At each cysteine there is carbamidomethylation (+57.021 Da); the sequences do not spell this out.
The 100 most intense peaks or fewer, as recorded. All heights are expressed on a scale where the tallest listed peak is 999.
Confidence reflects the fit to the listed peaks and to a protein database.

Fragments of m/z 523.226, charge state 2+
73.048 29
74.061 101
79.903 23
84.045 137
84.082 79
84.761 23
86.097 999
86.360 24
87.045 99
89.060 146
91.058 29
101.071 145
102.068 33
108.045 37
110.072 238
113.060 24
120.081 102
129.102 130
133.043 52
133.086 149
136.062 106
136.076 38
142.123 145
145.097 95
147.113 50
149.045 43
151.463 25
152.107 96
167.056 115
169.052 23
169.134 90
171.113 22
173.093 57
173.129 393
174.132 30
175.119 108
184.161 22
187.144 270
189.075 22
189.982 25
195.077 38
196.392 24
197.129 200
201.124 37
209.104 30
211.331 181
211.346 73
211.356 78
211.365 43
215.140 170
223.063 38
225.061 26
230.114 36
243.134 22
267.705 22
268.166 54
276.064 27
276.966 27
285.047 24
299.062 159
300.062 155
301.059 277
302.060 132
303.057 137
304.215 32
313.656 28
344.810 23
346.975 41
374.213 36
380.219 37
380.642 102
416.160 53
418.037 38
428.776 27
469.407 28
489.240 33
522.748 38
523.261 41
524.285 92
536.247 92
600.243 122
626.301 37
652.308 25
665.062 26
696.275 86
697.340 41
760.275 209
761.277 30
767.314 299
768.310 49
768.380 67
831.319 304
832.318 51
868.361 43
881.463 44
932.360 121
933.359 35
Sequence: LTACDM[Oxidation]YR - confident
PTMs: oxidation on M6
Matched intensity: 41%
Cleavages seen: 5 of 7
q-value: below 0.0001
Matched peaks: y1 +R = 175.119; y4 +DM[Oxidation]Y = 600.243; y5 +C = 760.275; y5(2+) = 380.642; y6 +A = 831.319; y6(2+) = 416.160; y7 +T = 932.360; b2 +LT = 215.140; y4-CH4SO = 536.247; y5-CH4SO = 696.275; y6-CH4SO = 767.314; y7-CH4SO = 868.361; b2-H2O = 197.129; b3-H2O = 268.166; a2 = 187.144; imm(T) = 74.061; imm(L/I) = 86.097; imm(C(cam)) = 133.043; imm(Y) = 136.076; y5 iso1 = 761.277; y6-CH4SO iso1 = 768.310; y6 iso1 = 832.318; y7 iso1 = 933.359

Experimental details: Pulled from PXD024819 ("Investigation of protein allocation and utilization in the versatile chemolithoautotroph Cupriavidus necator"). The sample derives from Cupriavidus necator H16. Proteins were subjected to digestion with trypsin. Run on Q Exactive HF, fragmented with HCD.